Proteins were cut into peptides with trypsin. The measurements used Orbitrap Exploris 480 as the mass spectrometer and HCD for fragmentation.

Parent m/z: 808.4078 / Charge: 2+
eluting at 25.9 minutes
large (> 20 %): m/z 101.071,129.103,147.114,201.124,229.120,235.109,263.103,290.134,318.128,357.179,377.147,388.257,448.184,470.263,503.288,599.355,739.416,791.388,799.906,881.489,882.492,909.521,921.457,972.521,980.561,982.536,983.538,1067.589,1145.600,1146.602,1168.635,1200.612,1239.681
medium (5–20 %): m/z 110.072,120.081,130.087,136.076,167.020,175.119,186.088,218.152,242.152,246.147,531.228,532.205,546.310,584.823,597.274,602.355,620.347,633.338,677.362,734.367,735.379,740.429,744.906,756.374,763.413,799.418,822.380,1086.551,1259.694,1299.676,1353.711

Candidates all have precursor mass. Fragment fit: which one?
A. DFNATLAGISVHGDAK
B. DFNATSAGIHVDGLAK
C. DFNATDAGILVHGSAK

Answer: B
The number of matched b and y ions is 12 for A, 18 for B and 12 for C.

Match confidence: 0.99
Ion assignments:
| m/z | ion |
|---|---|
| 1067.589 | y11+ |
| 1168.635 | y12+ |
| 377.147 | b3+ |
| 909.521 | y9+ |
| 129.103 | y1-H2O+ |
| 235.109 | a2+ |
| 739.416 | y7+ |
| 201.124 | y2-NH3+ |
| 263.103 | b2+ |
| 980.561 | y10+ |
| 799.906 | precursor-NH3++ |
| 448.184 | b4+ |
| 147.114 | y1+ |
| 503.288 | y5+ |
| 1239.681 | y13+ |
| 388.257 | y4+ |
| 602.355 | y6+ |
| 110.072 | imm H |
| 799.418 | precursor-H2O++ |
| 677.362 | y14++ |
| 218.152 | y2+ |
| 120.081 | imm F |
| 532.205 | b5-NH3+ |
| 130.087 | y1-NH3+ |
| 242.152 | int(AGI) |
| 584.823 | y12++ |
| 531.228 | b5-H2O+ |
| 620.347 | y13++ |
| 1353.711 | y14+ |
| 186.088 | int(NA) |
Probably co-isolated: DLQIYTPGQPQGAVK, 2+, precursor 807.93. Ions: b2+ 229.120, b3+ 357.179, b4+ 470.263, y6+ 599.355, y9+ 881.489, y10+ 982.536, y11+ 1145.600